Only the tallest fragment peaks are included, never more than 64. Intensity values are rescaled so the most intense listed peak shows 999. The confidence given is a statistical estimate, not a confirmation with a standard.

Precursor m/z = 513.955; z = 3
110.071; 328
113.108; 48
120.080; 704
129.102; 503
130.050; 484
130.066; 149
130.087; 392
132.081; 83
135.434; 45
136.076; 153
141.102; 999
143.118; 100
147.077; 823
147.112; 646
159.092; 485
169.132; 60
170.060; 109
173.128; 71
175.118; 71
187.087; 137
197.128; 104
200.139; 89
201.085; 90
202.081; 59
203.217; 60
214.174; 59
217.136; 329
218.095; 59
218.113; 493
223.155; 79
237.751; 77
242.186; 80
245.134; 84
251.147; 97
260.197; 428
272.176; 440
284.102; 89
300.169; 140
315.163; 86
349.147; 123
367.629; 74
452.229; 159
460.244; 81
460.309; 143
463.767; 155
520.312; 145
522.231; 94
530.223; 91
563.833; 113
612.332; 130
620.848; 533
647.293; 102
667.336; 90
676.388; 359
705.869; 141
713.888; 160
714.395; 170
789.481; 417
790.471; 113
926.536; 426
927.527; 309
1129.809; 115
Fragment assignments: 110.071: Imm-H, 129.102: y1-H2O, 130.087: y1-NH3, 147.112: y1, 159.092: Imm-W, 202.081: internal NS, 242.186: y2-H2O, 260.197: y2, 272.176: a2, 300.169: b2, 460.309: y4, 463.767: y8++, 520.312: y9++, 563.833: y10++, 612.332: y11-NH3++, 620.848: y11++, 676.388: y6, 713.888: y12++, 714.395: y12++ isotope, 789.481: y7, 926.536: y8
Interpretation: LWNSLHLSESILK, 99%
PTMs: none
Calculated mass: 1538.8457 Da
Explained intensity: 46%
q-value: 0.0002
Organism: Saccharomyces cerevisiae
Precursor neutral mass: 1538.843 Da
Residues whose order the peaks leave open: S8-E9, S10-I11

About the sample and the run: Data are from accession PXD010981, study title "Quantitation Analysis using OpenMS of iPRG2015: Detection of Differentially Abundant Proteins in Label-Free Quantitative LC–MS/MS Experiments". The sample analysed here came from Saccharomyces cerevisiae. Conditions of this sample: strain: S288c (ATCC 204508); material: tryptic digest of whole cells with spiked-in protein digests; spike-in mixture: sample 1. The digesting enzyme was trypsin. Instrument: Q Exactive (fragmentation by HCD).